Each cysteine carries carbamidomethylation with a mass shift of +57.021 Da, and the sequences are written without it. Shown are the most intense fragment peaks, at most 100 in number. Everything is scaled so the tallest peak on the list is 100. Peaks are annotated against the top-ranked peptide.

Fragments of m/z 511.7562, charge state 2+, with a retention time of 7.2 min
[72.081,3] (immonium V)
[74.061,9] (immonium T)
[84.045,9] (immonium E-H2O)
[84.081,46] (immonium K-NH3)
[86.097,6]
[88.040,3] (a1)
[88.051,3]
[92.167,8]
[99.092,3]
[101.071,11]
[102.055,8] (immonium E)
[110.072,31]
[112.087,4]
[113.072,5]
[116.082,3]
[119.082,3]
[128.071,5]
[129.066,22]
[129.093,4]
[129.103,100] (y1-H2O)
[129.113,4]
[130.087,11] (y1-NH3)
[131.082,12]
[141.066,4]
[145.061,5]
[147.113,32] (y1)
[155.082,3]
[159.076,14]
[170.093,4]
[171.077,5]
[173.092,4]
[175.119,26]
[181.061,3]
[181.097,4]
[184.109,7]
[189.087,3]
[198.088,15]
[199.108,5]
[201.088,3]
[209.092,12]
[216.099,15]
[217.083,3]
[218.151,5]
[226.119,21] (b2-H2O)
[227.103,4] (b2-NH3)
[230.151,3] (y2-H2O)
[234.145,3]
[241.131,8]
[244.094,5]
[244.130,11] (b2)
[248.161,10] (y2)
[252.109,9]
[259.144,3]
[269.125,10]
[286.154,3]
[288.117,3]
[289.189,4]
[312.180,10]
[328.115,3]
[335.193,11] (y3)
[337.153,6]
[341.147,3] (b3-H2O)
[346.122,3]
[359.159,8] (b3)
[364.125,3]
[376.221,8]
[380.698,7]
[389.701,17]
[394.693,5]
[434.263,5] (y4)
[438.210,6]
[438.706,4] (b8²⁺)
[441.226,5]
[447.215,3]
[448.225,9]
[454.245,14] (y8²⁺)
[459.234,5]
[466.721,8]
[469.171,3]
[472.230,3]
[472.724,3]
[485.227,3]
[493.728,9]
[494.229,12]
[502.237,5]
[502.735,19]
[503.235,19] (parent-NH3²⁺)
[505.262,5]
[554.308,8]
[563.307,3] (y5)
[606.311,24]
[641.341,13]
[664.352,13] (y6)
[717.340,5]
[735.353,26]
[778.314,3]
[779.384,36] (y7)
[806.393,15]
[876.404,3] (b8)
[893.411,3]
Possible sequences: {"DKDTEVSTK": "confident, 99%"}
Modifications: none | Formula: C41H71N11O19 | Error: +5.0 ppm | From protein: Reticulon-1 (Rtn1, Q8K0T0) | Protein positions: 224-232 | Species: Mus musculus | Neutral mass: 1021.498 Da
Looks chimeric with: AGSAETESAAK, charge 2, m/z 511.24; its peaks: b2 129.066, b3 216.099, y2 218.151, y3 289.189, y4 376.221, y5 505.262, y6 606.311, y7 735.353, y8 806.393

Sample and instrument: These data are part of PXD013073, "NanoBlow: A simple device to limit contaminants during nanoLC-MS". The sample material stems from Mus musculus. Recorded for this sample: material: brain tryptic digest; dose: 100 ng peptide injected. Digestion protease: trypsin. Instrument: Q Exactive; fragmentation: HCD.